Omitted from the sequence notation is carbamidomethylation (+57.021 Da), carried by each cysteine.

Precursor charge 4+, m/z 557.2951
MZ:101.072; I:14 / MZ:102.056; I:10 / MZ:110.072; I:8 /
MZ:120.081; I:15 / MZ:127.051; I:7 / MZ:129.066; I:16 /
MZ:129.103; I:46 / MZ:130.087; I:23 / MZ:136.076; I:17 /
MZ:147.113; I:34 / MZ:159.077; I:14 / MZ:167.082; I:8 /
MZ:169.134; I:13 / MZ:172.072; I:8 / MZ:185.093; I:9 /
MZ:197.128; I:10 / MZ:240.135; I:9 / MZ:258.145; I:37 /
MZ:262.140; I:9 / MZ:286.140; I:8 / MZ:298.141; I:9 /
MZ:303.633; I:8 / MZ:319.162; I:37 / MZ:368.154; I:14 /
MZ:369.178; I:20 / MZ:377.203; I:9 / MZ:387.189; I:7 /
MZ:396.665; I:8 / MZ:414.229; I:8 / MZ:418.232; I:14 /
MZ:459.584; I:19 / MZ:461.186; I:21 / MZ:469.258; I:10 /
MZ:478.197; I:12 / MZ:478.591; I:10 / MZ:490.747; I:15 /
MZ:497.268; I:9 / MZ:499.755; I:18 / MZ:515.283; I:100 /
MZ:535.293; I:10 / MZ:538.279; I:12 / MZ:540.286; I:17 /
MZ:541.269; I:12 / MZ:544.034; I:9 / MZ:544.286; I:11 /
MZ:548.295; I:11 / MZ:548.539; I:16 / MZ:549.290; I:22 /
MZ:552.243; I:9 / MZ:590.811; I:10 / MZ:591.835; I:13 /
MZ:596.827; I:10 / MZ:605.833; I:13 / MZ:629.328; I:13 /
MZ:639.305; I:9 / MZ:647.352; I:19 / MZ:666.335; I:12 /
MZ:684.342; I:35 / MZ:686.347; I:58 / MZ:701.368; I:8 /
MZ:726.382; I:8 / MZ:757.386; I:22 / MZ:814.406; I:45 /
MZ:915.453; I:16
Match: EQRAAQKADVLTTGAGNPVGDK (0.99)
Calculated mass: 2225.1400 Da
Error: +5.1 ppm
Bond coverage: 14 of 21
Species: Homo sapiens
Peak identities:
MZ:101.072; I:14; ion:Imm-Q / MZ:102.056; I:10; ion:a1 / MZ:110.072; I:8; ion:unknown /
MZ:120.081; I:15; ion:unknown / MZ:127.051; I:7; ion:unknown / MZ:129.066; I:16; ion:internal GA /
MZ:129.103; I:46; ion:y1-H2O / MZ:130.087; I:23; ion:y1-NH3 / MZ:136.076; I:17; ion:unknown /
MZ:147.113; I:34; ion:y1 / MZ:159.077; I:14; ion:internal TG / MZ:167.082; I:8; ion:unknown /
MZ:169.134; I:13; ion:internal PV-CO / MZ:172.072; I:8; ion:internal GN / MZ:185.093; I:9; ion:unknown /
MZ:197.128; I:10; ion:internal PV / MZ:240.135; I:9; ion:unknown / MZ:258.145; I:37; ion:y5^2 /
MZ:262.140; I:9; ion:y2 / MZ:286.140; I:8; ion:internal ADV / MZ:298.141; I:9; ion:unknown /
MZ:303.633; I:8; ion:unknown / MZ:319.162; I:37; ion:y3 / MZ:368.154; I:14; ion:unknown /
MZ:369.178; I:20; ion:internal PVGD / MZ:377.203; I:9; ion:unknown / MZ:387.189; I:7; ion:unknown /
MZ:396.665; I:8; ion:unknown / MZ:414.229; I:8; ion:unknown / MZ:418.232; I:14; ion:y4 /
MZ:459.584; I:19; ion:unknown / MZ:461.186; I:21; ion:unknown / MZ:469.258; I:10; ion:unknown /
MZ:478.197; I:12; ion:unknown / MZ:478.591; I:10; ion:unknown / MZ:490.747; I:15; ion:b9-H2O^2 /
MZ:497.268; I:9; ion:y5-H2O / MZ:499.755; I:18; ion:b9^2 / MZ:515.283; I:100; ion:y5 /
MZ:535.293; I:10; ion:unknown / MZ:538.279; I:12; ion:b5-H2O / MZ:540.286; I:17; ion:b10-H2O^2 /
MZ:541.269; I:12; ion:unknown / MZ:544.034; I:9; ion:unknown / MZ:544.286; I:11; ion:unknown /
MZ:548.295; I:11; ion:unknown / MZ:548.539; I:16; ion:unknown / MZ:549.290; I:22; ion:b10^2 /
MZ:552.243; I:9; ion:unknown / MZ:590.811; I:10; ion:unknown / MZ:591.835; I:13; ion:unknown /
MZ:596.827; I:10; ion:b11-H2O^2 / MZ:605.833; I:13; ion:b11^2 / MZ:629.328; I:13; ion:y6 /
MZ:639.305; I:9; ion:unknown / MZ:647.352; I:19; ion:b12-H2O^2 / MZ:666.335; I:12; ion:b6-H2O /
MZ:684.342; I:35; ion:b6 / MZ:686.347; I:58; ion:y7 / MZ:701.368; I:8; ion:unknown /
MZ:726.382; I:8; ion:b14-H2O^2 / MZ:757.386; I:22; ion:y8 / MZ:814.406; I:45; ion:y9 /
MZ:915.453; I:16; ion:y10

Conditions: Source organism: Homo sapiens. The peptides result from digestion with trypsin. The fragments were produced by HCD.